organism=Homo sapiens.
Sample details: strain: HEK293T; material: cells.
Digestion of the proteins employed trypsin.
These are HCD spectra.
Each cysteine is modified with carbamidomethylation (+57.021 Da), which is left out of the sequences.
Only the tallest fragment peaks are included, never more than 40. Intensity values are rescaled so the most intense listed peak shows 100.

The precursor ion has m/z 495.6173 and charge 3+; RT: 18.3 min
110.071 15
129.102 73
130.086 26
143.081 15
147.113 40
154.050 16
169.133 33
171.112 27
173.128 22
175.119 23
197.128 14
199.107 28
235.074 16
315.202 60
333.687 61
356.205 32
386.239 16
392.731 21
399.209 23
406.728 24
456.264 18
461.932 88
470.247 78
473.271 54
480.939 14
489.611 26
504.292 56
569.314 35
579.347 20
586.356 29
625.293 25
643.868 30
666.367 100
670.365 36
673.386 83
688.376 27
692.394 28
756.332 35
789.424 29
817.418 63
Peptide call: TPEKDKISLSAPAK
Confidence in the match: 99%
Share of listed intensity explained: 45%
Source protein: E3 ubiquitin-protein ligase RBBP6 (RBBP6, Q7Z6E9)
Protein positions: 1194-1207
Taxon: Homo sapiens
Measured neutral mass: 1483.830 Da
Interpreted peaks: y13+++ 461.932, y7 673.386, y1-H2O 129.102, y3 315.202, y5 473.271, y1 147.113, y12++ 643.868, y6 586.356, y13++ 692.394, b2 199.107, a2 171.112, y1-NH3 130.086, p-H2O+++ 489.611, b7++ 406.728, y11++ 579.347, y4 386.239